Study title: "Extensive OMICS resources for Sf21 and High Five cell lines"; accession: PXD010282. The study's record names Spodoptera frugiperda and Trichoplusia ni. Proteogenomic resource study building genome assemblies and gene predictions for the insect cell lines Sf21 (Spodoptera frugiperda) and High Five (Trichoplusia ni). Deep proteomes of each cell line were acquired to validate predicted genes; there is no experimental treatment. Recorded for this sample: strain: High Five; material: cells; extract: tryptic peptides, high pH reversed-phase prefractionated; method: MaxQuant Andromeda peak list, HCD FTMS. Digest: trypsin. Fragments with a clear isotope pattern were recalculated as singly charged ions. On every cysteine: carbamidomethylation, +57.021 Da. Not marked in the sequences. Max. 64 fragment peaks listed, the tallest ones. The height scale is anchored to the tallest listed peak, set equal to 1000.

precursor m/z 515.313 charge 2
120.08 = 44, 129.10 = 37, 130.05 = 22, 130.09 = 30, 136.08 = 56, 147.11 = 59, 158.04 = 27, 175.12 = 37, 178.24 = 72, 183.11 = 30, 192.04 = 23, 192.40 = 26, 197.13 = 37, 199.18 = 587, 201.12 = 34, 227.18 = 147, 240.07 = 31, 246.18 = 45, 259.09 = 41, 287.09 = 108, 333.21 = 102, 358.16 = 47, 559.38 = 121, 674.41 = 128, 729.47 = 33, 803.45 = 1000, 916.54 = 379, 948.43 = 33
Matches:
#1 IIEDLISVK (firm)
Formula: C47H84N10O15 | Calculated mass: 1028.6118 Da | Matched intensity: 82% | Bonds covered: 7 of 8 | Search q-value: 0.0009 | Species: Trichoplusia ni | Neutral mass: 1028.611 Da | Order not fixed by the main ion series: none
Peak annotations: 803.45 -> y7; 199.18 -> a2; 916.54 -> y8; 227.18 -> b2; 674.41 -> y6; 559.38 -> y5; 333.21 -> y3; 147.11 -> y1; 358.16 -> IED internal; 246.18 -> y2; 129.10 -> y1-H2O; 201.12 -> IS internal; 183.11 -> IS-H2O internal; 130.09 -> y1-NH3